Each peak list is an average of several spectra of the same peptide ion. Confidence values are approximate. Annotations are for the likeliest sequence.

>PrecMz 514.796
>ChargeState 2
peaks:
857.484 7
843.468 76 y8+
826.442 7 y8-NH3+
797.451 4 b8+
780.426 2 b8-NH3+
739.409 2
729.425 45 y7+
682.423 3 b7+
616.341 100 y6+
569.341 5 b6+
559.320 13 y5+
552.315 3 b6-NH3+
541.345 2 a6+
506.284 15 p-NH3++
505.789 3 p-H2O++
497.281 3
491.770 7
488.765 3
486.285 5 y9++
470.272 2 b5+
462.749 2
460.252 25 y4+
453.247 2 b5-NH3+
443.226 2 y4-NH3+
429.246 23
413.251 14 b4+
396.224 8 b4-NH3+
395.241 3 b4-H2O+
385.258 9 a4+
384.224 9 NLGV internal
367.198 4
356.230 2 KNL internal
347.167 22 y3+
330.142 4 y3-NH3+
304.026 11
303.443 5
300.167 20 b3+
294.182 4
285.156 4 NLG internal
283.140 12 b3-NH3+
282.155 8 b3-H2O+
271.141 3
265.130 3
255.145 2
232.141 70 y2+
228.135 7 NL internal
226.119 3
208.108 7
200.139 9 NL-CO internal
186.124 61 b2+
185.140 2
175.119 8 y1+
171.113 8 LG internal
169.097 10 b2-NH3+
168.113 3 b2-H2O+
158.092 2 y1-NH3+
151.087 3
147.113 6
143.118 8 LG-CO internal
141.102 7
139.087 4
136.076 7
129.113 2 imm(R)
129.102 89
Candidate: GKNLGVIN(+0.98)GR
Assignment confidence: 0.99
Mods: deamidation on N8 | Elemental formula: C43H77N15O14 | Intensity explained: 75% | Bond coverage: 9 of 9

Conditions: Taxon: Escherichia coli. Fragmented by HCD.